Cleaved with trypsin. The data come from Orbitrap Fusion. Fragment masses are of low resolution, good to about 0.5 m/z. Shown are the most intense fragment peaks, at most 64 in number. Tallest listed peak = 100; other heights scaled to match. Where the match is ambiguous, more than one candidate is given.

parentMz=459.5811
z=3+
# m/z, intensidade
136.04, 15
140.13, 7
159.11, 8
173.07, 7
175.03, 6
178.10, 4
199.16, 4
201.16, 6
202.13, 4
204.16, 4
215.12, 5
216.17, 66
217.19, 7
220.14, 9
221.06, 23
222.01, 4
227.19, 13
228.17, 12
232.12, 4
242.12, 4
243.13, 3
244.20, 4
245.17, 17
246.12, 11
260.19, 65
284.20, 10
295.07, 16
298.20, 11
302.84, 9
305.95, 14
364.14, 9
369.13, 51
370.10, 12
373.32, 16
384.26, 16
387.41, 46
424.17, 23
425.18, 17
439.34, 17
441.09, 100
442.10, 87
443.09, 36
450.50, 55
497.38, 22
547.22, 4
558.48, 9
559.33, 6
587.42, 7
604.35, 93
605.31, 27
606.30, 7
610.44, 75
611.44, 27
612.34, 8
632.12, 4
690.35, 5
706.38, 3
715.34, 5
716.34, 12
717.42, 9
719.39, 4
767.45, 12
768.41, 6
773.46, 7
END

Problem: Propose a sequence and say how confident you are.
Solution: RLLNLYNDNNK
Conf.: 0.98

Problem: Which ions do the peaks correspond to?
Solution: 441.09: y7++; 604.35: y5; 610.44: b5; 387.41: b6++; 611.44: b5 M+1; 605.31: y5 M+1; 497.38: b4; 384.26: y6++; 136.04: Y immonium; 305.95: b5++; 767.45: y6; 302.84: y5++; 773.46: b6; 768.41: y6 M+1; 244.20: y2-NH3